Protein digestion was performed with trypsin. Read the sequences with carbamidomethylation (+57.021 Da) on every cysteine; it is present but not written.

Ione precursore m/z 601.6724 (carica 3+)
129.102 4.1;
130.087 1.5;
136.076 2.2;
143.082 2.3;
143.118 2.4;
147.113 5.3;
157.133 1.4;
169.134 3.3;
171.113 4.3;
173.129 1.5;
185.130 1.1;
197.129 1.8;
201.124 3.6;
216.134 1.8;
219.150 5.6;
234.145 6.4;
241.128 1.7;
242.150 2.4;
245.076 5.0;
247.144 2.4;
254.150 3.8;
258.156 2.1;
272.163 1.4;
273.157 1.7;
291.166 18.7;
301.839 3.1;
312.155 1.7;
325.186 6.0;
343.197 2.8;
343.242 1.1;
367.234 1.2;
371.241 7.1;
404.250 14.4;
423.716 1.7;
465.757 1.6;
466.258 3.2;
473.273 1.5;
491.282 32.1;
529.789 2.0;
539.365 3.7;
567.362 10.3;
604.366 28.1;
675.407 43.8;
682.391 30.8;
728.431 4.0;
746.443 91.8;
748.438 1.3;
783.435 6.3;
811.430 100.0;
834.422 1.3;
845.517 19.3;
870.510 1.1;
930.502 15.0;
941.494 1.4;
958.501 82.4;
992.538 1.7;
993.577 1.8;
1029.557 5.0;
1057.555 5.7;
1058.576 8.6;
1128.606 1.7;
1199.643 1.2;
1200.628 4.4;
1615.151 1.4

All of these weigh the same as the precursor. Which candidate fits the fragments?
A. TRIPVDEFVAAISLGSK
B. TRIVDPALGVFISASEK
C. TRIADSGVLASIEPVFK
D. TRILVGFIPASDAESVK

Best fit: A
b and y ion matches: 17 for A, 4 for B, 4 for C and 3 for D.

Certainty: 0.99
Ions assigned: y(1)-H2O at 129.10, y(1)-NH3 at 130.09, int AA at 143.08, int VA-CO at 143.12, y(1) at 147.11, int AI-CO at 157.13, int PV-CO at 169.13, int VA at 171.11, int IS-CO at 173.13, int AI at 185.13, int PV at 197.13, int IS at 201.12, y(2)-H2O at 216.13, int FV-CO at 219.15, y(2) at 234.15, b(2)-NH3 at 241.13, int VAA at 242.15, int DE at 245.08, int FV at 247.14, int AIS-H2O at 254.15, b(2) at 258.16, int AIS at 272.16, y(3)-H2O at 273.16, y(3) at 291.17, int PVD at 312.16, int AAIS at 343.20, a(3) at 343.24, b(3) at 371.24, y(4) at 404.25, y(5)-H2O at 473.27, y(5) at 491.28, a(5) at 539.37, b(5) at 567.36, y(6) at 604.37, y(7) at 675.41, b(6) at 682.39, y(8)-H2O at 728.43, y(8) at 746.44, a(7) at 783.44, b(7) at 811.43, y(9) at 845.52, a(8) at 930.50, b(8) at 958.50, b(10) at 1128.61, b(11) at 1199.64